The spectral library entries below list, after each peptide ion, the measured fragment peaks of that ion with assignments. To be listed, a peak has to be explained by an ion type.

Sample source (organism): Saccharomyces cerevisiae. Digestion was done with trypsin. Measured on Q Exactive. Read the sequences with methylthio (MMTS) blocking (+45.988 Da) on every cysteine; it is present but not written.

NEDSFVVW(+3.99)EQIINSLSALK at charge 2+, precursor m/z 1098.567
BEGIN PEAKS
244.0909: 0.30 b(2)
418.2667: 0.23 y(4)
732.4189: 0.23 y(7)
845.5037: 0.20 y(8)
958.5980: 0.22 y(9)
1086.6456: 0.25 y(10)
1215.6826: 0.27 y(11)
1405.7617: 1.00 y(12)
1504.8268: 0.61 y(13)
1603.9104: 0.25 y(14)
END PEAKS
Estimated confidence: 0.90